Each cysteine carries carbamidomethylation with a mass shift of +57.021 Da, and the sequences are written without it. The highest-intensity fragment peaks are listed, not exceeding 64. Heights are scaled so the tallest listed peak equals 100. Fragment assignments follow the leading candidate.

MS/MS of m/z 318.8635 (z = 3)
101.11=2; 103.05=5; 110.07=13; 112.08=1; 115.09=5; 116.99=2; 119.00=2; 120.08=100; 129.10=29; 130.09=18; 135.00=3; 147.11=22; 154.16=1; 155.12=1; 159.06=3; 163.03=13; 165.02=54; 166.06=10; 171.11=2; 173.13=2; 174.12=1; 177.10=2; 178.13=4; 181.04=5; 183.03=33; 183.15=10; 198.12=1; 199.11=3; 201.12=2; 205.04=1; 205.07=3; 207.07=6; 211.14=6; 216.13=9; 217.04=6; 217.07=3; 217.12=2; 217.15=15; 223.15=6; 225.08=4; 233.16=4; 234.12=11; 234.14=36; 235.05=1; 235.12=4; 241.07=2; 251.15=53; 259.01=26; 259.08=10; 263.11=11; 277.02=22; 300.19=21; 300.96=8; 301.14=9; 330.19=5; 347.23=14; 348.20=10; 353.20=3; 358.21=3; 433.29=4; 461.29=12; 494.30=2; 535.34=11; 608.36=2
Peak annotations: 101.11 (imm K), 110.07 (imm H), 120.08 (imm F), 129.10 (y1-H2O), 130.09 (y1-NH3), 147.11 (y1), 173.13 (internal-LS-CO), 174.12 (y3^2), 183.15 (internal-PI-CO), 201.12 (internal-LS), 211.14 (internal-PI), 216.13 (y2-H2O), 217.12 (y2-NH3), 223.15 (a2), 234.14 (y2), 235.12 (internal-HP), 251.15 (b2), 330.19 (b3-H2O), 347.23 (y3), 348.20 (b3), 358.21 (internal-PIF), 433.29 (a4), 461.29 (b4), 494.30 (y4), 608.36 (b5)
Call: IHPIFLSK [0.99]
Modifications: none
Monoisotopic mass: 953.5698 Da
Error: -1.2 ppm
Share of listed intensity explained: 53%
Protein: 5'-3' exoribonuclease 1 (DASC09_040600, A0AAV5QQC8)
Position in protein: 1117-1124
Neutral mass: 953.569 Da
Cleavage: one end was not made by the enzyme
Residues the ladder does not order: I1-H2

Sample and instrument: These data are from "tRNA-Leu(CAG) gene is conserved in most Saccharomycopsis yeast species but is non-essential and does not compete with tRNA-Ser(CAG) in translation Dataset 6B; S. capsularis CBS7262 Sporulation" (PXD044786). Sample source (organism): Saccharomycopsis capsularis. Experimental condition: strain: CBS7262; material: cells; treatment: sporulation conditions; medium: YM agar; time: 24 days at 25°C. Proteins were subjected to digestion with trypsin. The instrument in this experiment was Q Exactive. Multiply charged fragments may be listed at their singly charged m/z, since the data were charge-deconvoluted.